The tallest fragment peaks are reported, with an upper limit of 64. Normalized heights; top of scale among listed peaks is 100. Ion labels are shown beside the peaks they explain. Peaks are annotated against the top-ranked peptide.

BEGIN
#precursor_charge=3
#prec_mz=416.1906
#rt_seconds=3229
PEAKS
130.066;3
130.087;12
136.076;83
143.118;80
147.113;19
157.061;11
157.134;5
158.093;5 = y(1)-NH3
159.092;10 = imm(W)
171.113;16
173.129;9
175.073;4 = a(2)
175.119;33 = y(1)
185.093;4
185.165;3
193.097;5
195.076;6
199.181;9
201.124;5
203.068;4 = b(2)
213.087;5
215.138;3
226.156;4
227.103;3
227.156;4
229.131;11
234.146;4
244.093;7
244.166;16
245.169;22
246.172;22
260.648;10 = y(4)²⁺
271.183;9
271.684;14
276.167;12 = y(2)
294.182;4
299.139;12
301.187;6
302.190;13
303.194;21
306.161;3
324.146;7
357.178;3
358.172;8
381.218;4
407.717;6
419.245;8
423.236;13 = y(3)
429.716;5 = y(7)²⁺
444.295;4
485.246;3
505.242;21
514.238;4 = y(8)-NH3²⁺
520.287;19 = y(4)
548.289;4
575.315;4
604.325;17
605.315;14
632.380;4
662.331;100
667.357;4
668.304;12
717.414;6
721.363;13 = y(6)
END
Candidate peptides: {"SDWHSNPFTR": 0.99}
Theoretical neutral mass: 1245.5527 Da
Mass error: -2.2 ppm
Bond coverage: 7 of 9
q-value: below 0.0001
Measured neutral mass: 1245.550 Da

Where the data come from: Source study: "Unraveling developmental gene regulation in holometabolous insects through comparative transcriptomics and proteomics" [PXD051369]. The sample derives from Bombyx mori. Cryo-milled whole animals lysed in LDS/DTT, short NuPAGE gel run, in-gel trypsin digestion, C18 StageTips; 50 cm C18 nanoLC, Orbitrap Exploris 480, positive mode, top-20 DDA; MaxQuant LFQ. Digestion protease: trypsin. The instrument in this experiment was Orbitrap Exploris 480; ions were fragmented by HCD.